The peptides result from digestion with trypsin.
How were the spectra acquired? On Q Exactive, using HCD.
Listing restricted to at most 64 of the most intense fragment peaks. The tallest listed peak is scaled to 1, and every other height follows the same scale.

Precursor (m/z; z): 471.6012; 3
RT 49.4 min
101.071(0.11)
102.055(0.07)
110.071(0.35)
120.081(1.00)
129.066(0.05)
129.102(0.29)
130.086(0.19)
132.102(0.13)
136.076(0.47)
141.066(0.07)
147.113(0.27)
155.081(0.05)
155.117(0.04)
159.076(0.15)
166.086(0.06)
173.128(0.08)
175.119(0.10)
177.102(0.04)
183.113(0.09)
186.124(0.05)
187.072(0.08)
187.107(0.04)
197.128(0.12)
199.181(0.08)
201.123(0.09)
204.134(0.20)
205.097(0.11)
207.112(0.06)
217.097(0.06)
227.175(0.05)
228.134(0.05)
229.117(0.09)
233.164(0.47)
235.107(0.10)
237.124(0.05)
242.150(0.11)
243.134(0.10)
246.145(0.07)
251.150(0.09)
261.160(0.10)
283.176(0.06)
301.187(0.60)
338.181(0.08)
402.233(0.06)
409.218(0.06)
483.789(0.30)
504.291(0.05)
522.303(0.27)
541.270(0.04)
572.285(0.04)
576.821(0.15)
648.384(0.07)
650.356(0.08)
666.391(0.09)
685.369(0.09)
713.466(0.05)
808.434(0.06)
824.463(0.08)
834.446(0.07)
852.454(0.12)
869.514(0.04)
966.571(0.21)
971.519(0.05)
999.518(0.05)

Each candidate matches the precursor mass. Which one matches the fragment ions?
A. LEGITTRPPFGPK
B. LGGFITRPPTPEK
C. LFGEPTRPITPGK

C; LFGEPTRPITPGK. Count the b and y ions that match: 4 for A, 5 for B and 10 for C.

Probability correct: 99%
Peak assignments: y1 = 147.113; y2 = 204.134; y3 = 301.187; y4 = 402.233; y8 = 869.514; y9 = 966.571; y9^2+ = 483.789; y11^2+ = 576.821; y12^2+ = 650.356; b2 = 261.160; y1-18 = 129.102; y1-17 = 130.086; y2-18 = 186.124; y2-17 = 187.107; y3-18 = 283.176; a2 = 233.164; internal-PG = 155.081; internal-GE-28 = 159.076; internal-FG-28 = 177.102; internal-GE = 187.072; internal-FG = 205.097; internal-PTRPIT = 666.391; imm. E = 102.055; imm. F = 120.081